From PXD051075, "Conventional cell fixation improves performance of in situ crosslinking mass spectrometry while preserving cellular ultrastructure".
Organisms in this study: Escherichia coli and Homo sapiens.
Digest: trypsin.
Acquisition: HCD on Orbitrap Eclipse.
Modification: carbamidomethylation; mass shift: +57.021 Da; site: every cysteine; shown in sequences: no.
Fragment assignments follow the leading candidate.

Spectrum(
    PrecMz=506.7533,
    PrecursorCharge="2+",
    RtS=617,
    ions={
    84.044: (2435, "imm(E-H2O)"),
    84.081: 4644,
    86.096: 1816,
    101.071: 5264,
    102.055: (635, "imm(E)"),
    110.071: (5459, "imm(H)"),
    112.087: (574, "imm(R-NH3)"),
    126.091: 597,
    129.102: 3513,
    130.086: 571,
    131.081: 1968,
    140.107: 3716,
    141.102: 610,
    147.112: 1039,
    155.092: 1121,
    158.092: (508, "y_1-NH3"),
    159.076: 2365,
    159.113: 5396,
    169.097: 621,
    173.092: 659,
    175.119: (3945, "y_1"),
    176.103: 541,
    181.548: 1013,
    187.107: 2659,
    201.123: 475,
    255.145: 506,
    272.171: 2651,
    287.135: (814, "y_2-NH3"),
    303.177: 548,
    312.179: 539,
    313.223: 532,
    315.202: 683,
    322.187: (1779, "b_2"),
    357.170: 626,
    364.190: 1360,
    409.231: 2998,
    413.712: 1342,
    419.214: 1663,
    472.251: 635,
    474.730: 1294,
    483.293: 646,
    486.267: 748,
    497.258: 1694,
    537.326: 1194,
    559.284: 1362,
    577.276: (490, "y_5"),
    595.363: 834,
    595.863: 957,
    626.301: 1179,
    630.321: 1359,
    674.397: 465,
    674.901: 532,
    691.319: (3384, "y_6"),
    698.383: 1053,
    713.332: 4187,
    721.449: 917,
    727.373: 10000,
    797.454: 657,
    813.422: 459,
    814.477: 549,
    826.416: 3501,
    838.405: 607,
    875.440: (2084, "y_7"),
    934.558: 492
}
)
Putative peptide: HK(prop)NAMAER
How sure: 0.75
Precursor neutral mass: 1011.492 Da